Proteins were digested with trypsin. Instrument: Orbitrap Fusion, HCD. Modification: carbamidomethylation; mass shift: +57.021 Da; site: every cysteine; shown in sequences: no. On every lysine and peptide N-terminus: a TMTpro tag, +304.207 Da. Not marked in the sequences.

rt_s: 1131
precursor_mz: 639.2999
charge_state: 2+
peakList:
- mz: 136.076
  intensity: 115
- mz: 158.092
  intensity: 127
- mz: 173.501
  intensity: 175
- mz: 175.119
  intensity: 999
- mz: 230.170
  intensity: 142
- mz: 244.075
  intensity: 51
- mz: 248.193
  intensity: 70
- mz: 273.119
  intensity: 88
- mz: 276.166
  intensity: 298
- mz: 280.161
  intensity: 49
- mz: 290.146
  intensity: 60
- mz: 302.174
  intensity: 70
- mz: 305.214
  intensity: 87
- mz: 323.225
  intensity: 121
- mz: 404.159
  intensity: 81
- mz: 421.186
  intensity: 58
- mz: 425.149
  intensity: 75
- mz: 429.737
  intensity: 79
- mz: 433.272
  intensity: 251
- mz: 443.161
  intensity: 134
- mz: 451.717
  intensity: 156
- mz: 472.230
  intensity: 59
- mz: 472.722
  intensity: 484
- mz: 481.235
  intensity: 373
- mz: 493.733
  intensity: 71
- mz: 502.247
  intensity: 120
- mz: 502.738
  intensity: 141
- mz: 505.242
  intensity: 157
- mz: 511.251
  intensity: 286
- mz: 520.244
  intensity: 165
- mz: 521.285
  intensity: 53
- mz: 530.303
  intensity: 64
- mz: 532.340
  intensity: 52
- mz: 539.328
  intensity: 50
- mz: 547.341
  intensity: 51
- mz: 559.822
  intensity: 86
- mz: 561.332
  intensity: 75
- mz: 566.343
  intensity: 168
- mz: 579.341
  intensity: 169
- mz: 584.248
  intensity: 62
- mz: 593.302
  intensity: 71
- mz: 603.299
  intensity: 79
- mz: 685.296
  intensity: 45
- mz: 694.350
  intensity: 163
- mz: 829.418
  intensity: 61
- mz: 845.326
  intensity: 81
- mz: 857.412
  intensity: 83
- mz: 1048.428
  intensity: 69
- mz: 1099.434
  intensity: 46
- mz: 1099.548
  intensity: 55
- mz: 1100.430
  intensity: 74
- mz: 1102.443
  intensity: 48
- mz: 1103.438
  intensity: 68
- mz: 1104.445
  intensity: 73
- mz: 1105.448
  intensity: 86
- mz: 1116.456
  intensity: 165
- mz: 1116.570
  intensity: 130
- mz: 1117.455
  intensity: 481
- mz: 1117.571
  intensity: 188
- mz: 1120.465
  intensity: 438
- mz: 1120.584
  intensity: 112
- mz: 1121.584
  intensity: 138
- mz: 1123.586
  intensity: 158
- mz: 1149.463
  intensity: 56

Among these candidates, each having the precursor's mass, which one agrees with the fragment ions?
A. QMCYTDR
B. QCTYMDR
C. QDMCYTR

Candidate B. b and y ions matched to peaks: 4 for A, 10 for B and 4 for C.

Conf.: almost certain
Marked peaks: 175.119 -> y1, 290.146 -> y2, 421.186 -> y3, 584.248 -> y4, 685.296 -> y5, 845.326 -> y6, 433.272 -> b1, 593.302 -> b2, 694.350 -> b3, 857.412 -> b4, 158.092 -> y1-NH3, 273.119 -> y2-NH3, 404.159 -> y3-NH3, 829.418 -> a4, 425.149 -> int CTY, 136.076 -> immonium Y, 305.214 -> intact tag